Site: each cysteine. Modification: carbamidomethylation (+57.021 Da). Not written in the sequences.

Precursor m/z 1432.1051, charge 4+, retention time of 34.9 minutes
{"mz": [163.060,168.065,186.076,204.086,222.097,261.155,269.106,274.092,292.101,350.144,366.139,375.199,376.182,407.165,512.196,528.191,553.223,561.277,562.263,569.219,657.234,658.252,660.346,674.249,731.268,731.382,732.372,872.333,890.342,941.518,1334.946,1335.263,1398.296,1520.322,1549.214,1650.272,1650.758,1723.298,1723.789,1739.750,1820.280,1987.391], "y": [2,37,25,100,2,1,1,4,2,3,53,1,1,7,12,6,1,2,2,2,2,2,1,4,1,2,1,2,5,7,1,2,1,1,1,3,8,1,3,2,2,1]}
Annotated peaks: HexNAc oxonium at 204.086, HexHexNAc oxonium at 366.139, HexNAc-2H2O oxonium at 168.065, HexNAc-H2O oxonium at 186.076, HexHexNAcFuc oxonium at 512.196, y9 at 941.518, Hex2HexNAc oxonium at 528.191, b7 at 890.342, NeuAc-H2O oxonium at 274.092, Y1++ at 1650.272, Y1+Fuc++ isotope at 1723.789, y5 at 561.277, HexHexNAcNeuAc oxonium at 657.234, y7 at 731.382, NeuAc oxonium at 292.101, b7-H2O at 872.333, b2 at 269.106, Y1+Fuc++ at 1723.298, y3 at 261.155, y4 at 375.199, y6 at 660.346
Top hit: MHYDQSQPPYYN[Glycan:HexNAc6Hex6Fuc1NeuAc1]VTAM[Oxidation]NVPIAVWNGGK at M+1 (high)
Backbone bonds with an ion: 8 of 26 | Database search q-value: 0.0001 | Order taken from the database: M1-H2, Y3-Q7, P8-V18, P19-I20, G25-K27

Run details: The protease here was trypsin. Fragmentation type: HCD.